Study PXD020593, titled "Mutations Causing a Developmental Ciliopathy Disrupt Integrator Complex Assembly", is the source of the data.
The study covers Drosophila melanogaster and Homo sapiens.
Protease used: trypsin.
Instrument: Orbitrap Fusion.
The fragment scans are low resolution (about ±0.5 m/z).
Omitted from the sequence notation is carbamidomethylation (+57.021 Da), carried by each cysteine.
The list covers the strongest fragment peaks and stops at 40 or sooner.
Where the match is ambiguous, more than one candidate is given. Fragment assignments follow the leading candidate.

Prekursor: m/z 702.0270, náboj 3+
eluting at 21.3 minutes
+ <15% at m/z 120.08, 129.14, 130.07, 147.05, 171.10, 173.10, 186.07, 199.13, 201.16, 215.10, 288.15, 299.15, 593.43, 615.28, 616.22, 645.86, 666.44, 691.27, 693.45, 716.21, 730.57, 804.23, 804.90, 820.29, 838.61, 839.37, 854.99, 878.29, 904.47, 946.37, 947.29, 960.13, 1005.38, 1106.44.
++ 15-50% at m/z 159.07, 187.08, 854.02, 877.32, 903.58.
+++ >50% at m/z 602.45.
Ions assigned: 288.15 is y2 +IR | 1106.44 is y9 | 602.45 is y10^2+ +P | 666.44 is y12^2+ +GA | 804.23 is y14^2+ +FE | 854.02 is y15^2+ +V | 903.58 is y16^2+ +V | 960.13 is y17^2+ +I | 186.07 is b2 +NA | 299.15 is b3 +I | 615.28 is b12^2+ | 593.43 is y10-H2O^2+ | 120.08 is immonium F
Assignment: NAIVVFEGAPETSSREEIR
Chance of being right: 99%
Modified residues: none | Calculated monoisotopic mass: 2103.0596 Da | Precursor error: -0.2 ppm | Explained intensity: 47% | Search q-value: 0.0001 | Taxon: Drosophila melanogaster | Neutral mass: 2103.059 Da | Order not fixed by the main ion series: N1-A2, F6-E7, G8-A9, E11-T12, S13-E17, I18-R19